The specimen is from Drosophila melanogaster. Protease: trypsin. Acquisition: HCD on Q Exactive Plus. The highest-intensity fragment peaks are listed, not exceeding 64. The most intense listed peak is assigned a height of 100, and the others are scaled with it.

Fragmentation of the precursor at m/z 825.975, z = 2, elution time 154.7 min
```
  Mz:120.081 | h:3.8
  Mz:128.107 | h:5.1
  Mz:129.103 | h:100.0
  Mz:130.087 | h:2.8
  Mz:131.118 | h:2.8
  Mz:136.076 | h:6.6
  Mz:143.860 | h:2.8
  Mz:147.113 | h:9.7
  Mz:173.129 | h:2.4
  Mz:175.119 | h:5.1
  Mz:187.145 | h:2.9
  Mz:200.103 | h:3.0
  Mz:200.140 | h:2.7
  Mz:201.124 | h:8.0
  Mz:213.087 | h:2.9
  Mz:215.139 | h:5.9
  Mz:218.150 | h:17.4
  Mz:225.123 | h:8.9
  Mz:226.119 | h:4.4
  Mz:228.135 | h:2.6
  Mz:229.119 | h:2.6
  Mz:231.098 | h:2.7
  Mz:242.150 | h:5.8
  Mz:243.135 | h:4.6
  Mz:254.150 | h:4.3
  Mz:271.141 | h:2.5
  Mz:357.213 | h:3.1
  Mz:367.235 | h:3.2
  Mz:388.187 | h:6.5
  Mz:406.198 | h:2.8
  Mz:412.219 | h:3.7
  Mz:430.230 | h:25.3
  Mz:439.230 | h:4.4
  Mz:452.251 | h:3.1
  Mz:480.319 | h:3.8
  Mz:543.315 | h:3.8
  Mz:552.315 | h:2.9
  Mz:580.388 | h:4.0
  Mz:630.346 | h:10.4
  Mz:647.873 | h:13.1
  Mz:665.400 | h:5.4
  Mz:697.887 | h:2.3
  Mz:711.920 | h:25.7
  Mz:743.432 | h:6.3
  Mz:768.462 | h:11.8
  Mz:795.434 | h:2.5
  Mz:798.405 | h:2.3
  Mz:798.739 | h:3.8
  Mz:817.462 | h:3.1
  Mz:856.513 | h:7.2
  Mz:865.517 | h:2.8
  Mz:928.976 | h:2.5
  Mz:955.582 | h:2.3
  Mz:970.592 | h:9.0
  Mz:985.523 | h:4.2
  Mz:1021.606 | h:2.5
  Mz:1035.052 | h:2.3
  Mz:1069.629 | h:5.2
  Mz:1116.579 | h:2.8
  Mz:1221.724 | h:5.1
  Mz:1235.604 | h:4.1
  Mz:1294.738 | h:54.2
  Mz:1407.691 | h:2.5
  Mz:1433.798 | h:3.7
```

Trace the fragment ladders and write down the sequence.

From precursor m/z 825.975 and charge 2+, the neutral mass comes to 1649.935 Da.

Starting from water plus a proton (19.018), the y series reads from the C-terminus:
y1 147.113: +128.095 = K
y2 218.150: +71.037 = A
y4 430.230: +212.080 = a gap consistent with D + P
y5 543.315: +113.085 = L/I
y6 630.346: +87.031 = S
y7 743.432: +113.086 = L/I
y8 856.513: +113.081 = L/I
y9 955.582: +99.069 = V
y10 1069.629: +114.047 = N
y12 1294.738: +225.109 = a gap consistent with P + Q
From: last y ion; to: whole peptide (MH+); difference: 356.20 = a gap that this step does not resolve

b series (read from the N-terminus; start 1.007, a proton):
b2 229.119: +228.112 = a gap consistent with D + L/I, or E + V, or M + P
b3 357.213: +128.094 = K
b 795.434: +438.221 = a gap that this step does not resolve
b 1021.606: +226.172 = perhaps L/I + L/I
b 1221.724: +200.118 = a gap consistent with L/I + S, or T + V
b 1433.798: +212.074 = a gap consistent with D + P
What is left from the last b ion to MH+ less water: 199.13 = a gap consistent with A + K

Reading, N- to C-terminus: [228.112]K[225.109]NVLLSL[212.074]AK (unresolved stretches are given as masses). L stands for leucine or isoleucine, which have the same mass.

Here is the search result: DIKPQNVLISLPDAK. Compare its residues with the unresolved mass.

The gap of 228.112 is DI, calculated 228.111.
The gap of 225.109 is PQ, calculated 225.111.
The gap of 212.074 is PD, calculated 212.080.
Total: 1649.935 Da calculated, 1649.935 Da from the precursor.

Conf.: almost certain, 99%
Labelled peaks: 147.11 y_1 +K; 218.15 y_2 +A; 430.23 y_4 +PD; 543.32 y_5 +L; 630.35 y_6 +S; 743.43 y_7 +I; 856.51 y_8 +L; 955.58 y_9 +V; 1069.63 y_10 +N; 1294.74 y_12 +PQ; 647.87 y_12(2+); 711.92 y_13(2+) +K; 768.46 y_14(2+) +I; 229.12 b_2 +DI; 357.21 b_3 +K; 795.43 b_7; 1021.61 b_9 +LI; 1221.72 b_11 +SL; 1433.80 b_13 +PD; 129.10 y_1-18; 130.09 y_1-17; 200.14 y_2-18; 412.22 y_4-18; 201.12 a_2; 817.46 parent-17(2+); 213.09 internal PD; 226.12 internal PQ; 439.23 internal PQNV; 552.32 internal PQNVL; 665.40 internal PQNVLI